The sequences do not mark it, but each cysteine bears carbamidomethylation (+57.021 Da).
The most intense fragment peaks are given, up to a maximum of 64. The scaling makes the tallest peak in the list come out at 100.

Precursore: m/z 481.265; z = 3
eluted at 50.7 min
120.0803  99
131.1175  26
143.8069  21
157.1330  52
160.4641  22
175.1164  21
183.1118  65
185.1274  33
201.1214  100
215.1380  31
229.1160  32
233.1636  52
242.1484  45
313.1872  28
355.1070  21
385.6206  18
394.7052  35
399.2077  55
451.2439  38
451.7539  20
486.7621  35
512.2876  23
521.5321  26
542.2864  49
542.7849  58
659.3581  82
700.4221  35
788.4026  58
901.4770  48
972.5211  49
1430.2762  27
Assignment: EVLQALEFLHSR
Est. probability: 0.99
PTMs: none | Monoisotopic mass: 1440.7725 Da | Cleavages seen: 8 of 11 | Protein: Serine/threonine-protein kinase pak-1 (pak-1, Q17850) | Organism: Caenorhabditis elegans
Explained peaks: {"120.0803": "immonium F", "157.1330": "internal AL-CO", "175.1164": "y1", "185.1274": "internal AL", "201.1214": "a2", "229.1160": "b2", "242.1484": "internal LQ", "394.7052": "y6^2+", "399.2077": "y3", "451.2439": "y7^2+", "486.7621": "y8^2+", "512.2876": "y4", "542.2864": "y9-NH3^2+", "542.7849": "y9-NH3^2+ iso1", "659.3581": "y5", "788.4026": "y6", "901.4770": "y7", "972.5211": "y8"}

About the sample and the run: The sample was obtained from Caenorhabditis elegans. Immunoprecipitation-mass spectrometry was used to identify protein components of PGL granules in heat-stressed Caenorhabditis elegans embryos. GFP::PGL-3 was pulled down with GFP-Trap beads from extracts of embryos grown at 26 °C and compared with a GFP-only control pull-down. Sample conditions: material: embryos; treatment: heat stress (26 °C); extract: GFP-Trap immunoprecipitation. Peptides were generated by digestion with trypsin. Fragmentation was carried out by HCD, with Orbitrap Exploris 480 as the instrument.